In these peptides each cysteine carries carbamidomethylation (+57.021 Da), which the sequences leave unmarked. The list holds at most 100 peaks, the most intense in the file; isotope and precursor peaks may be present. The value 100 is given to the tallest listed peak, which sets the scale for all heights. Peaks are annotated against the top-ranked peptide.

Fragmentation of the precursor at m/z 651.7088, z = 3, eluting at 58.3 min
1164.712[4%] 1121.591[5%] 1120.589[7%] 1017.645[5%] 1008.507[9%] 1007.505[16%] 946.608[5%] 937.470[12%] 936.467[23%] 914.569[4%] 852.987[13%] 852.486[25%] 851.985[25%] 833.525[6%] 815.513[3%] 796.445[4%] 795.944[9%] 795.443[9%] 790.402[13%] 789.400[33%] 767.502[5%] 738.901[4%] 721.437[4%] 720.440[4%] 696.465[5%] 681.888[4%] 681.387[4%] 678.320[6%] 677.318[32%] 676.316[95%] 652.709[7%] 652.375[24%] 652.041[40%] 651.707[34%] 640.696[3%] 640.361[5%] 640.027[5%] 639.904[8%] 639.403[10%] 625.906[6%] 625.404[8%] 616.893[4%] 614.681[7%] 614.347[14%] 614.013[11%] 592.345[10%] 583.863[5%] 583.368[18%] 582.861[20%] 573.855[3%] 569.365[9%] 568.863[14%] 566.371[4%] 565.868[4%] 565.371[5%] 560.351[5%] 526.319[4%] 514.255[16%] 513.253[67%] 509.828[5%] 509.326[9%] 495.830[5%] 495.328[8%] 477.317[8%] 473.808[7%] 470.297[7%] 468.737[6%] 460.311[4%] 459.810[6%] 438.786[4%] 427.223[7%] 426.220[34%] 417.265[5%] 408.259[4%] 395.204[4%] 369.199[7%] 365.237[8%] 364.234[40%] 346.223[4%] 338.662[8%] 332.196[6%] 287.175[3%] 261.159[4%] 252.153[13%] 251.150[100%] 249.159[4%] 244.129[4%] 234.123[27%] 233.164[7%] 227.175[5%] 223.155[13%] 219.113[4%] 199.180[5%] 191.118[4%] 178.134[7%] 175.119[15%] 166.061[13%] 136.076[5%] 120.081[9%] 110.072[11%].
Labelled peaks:
175.119	y_1 +R
369.199	y_3 +GH
426.220	y_4 +G
513.253	y_5 +S
676.316	y_6 +Y
338.662	y_6(2+)
789.400	y_7 +L
395.204	y_7(2+)
936.467	y_8 +F
468.737	y_8(2+)
1007.505	y_9 +A
1120.589	y_10 +L
681.387	y_12(2+) +KL
738.901	y_13(2+) +D
795.443	y_14(2+) +L
851.985	y_15(2+) +L
614.013	y_16(3+) +H
251.150	b_2 +LH
364.234	b_3 +L
477.317	b_4 +L
592.345	b_5 +D
720.440	b_6 +K
833.525	b_7 +L
417.265	b_7(2+)
946.608	b_8 +L
473.808	b_8(2+)
1017.645	b_9 +A
509.326	b_9(2+)
1164.712	b_10 +F
582.861	b_10(2+)
639.403	b_11(2+) +L
346.223	b_3-H2O
815.513	b_7-H2O
408.259	b_7-H2O(2+)
573.855	b_10-H2O(2+)
223.155	a_2
651.707	p(3+)
191.118	int AF-CO
199.180	int LL-CO
219.113	int AF
227.175	int LL
233.164	int FL-CO
244.129	int DK
261.159	int FL
332.196	int LAF
470.297	int LLDK
110.072	Imm-H
120.081	Imm-F
136.076	Imm-Y
252.153	b_2 iso1
365.237	b_3 iso1
427.223	y_4 iso1
509.828	b_9(2+) iso1
514.255	y_5 iso1
614.347	y_16(3+) iso1
614.681	y_16(3+) iso2
639.904	b_11(2+) iso1
652.041	p(3+) iso1
652.375	p(3+) iso2
652.709	p(3+) iso3
677.318	y_6 iso1
678.320	y_6 iso2
681.888	y_12(2+) iso1
790.402	y_7 iso1
795.944	y_14(2+) iso1
796.445	y_14(2+) iso2
852.486	y_15(2+) iso1
852.987	y_15(2+) iso2
937.470	y_8 iso1
1008.507	y_9 iso1
1121.591	y_10 iso1
Possible peptides:
1) LHLLDKLLAFLYSGGHR, 99%
Elemental formula: C92H145N25O22
Precursor neutral mass: 1952.105 Da
Order taken from the database: G15-H16

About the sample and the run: The specimen is from Homo sapiens. Proteolysis was carried out with trypsin. Fragmentation was done with HCD.